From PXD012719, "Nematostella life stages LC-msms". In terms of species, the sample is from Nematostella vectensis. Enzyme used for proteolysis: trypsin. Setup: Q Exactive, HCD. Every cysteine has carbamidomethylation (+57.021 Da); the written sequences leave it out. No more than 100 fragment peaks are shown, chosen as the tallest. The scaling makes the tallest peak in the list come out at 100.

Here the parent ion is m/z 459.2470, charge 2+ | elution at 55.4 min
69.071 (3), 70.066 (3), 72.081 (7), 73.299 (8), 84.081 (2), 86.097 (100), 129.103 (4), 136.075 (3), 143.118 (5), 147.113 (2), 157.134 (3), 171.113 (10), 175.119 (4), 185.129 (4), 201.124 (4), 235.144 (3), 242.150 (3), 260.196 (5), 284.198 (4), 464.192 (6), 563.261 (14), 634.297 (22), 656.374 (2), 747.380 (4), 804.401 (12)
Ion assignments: 72.081 [imm(V)], 86.097 [imm(L/I)], 143.118 [a2+], 157.134 [int. IA-CO], 171.113 [b2+], 175.119 [y1+], 185.129 [int. IA], 242.150 [int. GIA], 284.198 [b3+], 464.192 [y3+], 563.261 [y4+], 634.297 [y5+], 747.380 [y6+], 804.401 [y7+]
Best hit: IGIAVCER
Confidence: 0.99
Mods: only the fixed ones; Calculated mass: 916.4800 Da; Error: -0.6 ppm; Bond coverage: 6 of 7; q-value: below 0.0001; Protein's organism: Nematostella vectensis; Measured neutral mass: 916.479 Da